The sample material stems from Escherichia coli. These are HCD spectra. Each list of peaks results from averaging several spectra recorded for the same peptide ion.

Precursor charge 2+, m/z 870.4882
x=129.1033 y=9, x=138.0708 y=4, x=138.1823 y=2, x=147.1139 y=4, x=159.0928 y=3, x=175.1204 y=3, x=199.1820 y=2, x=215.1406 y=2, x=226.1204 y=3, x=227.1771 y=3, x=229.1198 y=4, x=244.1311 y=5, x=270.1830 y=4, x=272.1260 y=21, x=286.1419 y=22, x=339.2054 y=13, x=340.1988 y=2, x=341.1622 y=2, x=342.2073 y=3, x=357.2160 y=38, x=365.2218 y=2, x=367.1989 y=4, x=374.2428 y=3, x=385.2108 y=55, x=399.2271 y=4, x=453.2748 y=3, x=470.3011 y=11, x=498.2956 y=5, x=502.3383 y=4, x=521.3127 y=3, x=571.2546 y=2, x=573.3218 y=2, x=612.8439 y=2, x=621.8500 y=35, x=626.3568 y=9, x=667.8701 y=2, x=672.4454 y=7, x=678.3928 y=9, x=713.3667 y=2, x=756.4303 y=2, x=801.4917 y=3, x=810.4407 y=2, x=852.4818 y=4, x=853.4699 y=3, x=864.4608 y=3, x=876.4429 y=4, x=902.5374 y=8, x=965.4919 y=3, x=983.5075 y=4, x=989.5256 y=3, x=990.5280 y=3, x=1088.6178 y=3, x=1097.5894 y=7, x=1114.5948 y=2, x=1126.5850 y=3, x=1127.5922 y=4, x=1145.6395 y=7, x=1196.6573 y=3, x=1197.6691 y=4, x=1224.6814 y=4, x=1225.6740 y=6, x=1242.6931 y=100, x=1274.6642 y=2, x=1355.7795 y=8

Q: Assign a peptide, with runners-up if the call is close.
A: LDGVIPGWTEGLKNIK
Reliability: 99%

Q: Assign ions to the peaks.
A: 129.10 y1-H2O; 147.11 y1; 159.09 immonium W; 229.12 b2; 270.18 int GVI; 272.13 int DGV; 286.14 b3; 341.16 int PGW; 357.22 y3-NH3; 367.20 b4-H2O; 374.24 y3; 385.21 b4; 470.30 a5; 498.30 b5; 502.34 y4; 571.25 int PGWTE; 573.32 y10++; 612.84 y11-H2O++; 621.85 y11++; 672.45 y6; 678.39 y12++; 801.49 y7; 902.54 y8; 1088.62 y9; 1145.64 y10; 1224.68 y11-H2O; 1225.67 y11-NH3; 1242.69 y11; 1355.78 y12

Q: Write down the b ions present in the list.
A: b2, b3, b4 and b5.